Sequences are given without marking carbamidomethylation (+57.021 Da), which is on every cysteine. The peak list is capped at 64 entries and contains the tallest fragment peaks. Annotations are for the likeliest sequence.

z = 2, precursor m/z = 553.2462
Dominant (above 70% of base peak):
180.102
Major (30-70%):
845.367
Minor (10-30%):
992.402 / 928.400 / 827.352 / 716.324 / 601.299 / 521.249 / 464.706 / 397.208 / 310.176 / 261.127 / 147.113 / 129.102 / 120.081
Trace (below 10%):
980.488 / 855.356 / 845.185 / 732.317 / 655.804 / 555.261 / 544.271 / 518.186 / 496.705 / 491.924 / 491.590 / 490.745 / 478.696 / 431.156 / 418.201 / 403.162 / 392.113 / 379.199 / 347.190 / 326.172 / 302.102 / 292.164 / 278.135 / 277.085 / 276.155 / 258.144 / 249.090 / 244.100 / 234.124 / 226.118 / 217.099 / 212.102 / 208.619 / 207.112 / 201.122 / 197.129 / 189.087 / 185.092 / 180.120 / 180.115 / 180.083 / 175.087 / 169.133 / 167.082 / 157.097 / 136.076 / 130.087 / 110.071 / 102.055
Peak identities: {"845.367": "y7", "521.249": "p-CH4SO++", "716.324": "y6", "601.299": "y5", "120.081": "F immonium", "397.208": "y3", "992.402": "y8", "464.706": "y8-CH4SO++", "129.102": "y1-H2O", "147.113": "y1", "310.176": "y2", "261.127": "b2", "827.352": "y7-H2O", "928.400": "y8-CH4SO", "136.076": "Y immonium", "130.087": "y1-NH3", "197.129": "b2-CH4SO", "496.705": "y8++", "277.085": "internal-M[Oxidation]E", "732.317": "b7-CH4SO", "249.090": "internal-M[Oxidation]E-CO", "292.164": "y2-H2O", "102.055": "E immonium", "392.113": "internal-M[Oxidation]ED", "544.271": "y4", "379.199": "y3-H2O", "326.172": "b3-CH4SO"}
What it could be:
1. LM[Oxidation]EDGFSYK, probability 99%
Calculated monoisotopic mass: 1104.4798 Da; Intensity explained: 62%; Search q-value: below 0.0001; Precursor neutral mass: 1104.478 Da; Stretches of unproven order: none

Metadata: organism=Arabidopsis thaliana. Experimental condition: strain: Columbia-0; genotype: wild type. Cleaved with trypsin. Mass spectrometer Q Exactive HF, fragmentation HCD.